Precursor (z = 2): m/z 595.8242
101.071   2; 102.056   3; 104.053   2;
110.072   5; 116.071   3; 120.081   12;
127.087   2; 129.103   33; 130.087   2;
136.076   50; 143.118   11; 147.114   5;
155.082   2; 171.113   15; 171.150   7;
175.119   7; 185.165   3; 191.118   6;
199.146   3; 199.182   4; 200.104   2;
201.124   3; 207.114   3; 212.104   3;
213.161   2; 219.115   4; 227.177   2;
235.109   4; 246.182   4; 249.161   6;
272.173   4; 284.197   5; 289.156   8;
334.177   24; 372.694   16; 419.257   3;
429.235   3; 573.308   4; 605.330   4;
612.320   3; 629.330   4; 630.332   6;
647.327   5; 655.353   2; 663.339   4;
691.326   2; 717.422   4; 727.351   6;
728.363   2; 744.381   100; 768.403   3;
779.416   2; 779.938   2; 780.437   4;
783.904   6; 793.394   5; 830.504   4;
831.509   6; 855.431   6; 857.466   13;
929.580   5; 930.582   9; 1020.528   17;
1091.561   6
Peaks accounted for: 175.12 = y1 +R, 272.17 = y2 +P, 647.33 = y5 +NNF, 744.38 = y6 +P, 372.69 = y6++, 857.47 = y7 +L, 429.24 = y7++, 1020.53 = y8 +Y, 1091.56 = y9 +A, 171.11 = b2 +VA, 334.18 = b3 +Y, 727.35 = y6-NH3, 143.12 = a2, 207.11 = int AY-CO, 212.10 = int PN, 235.11 = int AY, 120.08 = imm(F), 136.08 = imm(Y)
Proposed peptide: VAYLPNNFPR
Match probability: 99%
Elemental formula: C56H83N15O14
Calculated mass: 1189.6244 Da
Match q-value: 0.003
Residues the ladder does not order: N6-F8

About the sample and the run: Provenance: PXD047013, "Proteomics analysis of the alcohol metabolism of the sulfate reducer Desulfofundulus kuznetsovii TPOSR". The sample was obtained from Desulfofundulus sp. TPOSR. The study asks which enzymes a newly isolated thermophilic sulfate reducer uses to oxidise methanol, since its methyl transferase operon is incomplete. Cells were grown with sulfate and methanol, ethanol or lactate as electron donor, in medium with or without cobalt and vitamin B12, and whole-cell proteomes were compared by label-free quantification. Recorded for this sample: strain: TPOSR (DSM 110707); genome: GCF_011393055.1; material: cells; treatment: lactate (20 mM) as electron donor; time: mid-exponential phase. Digest: trypsin. Mass spectrometer Orbitrap Exploris 480, fragmentation HCD.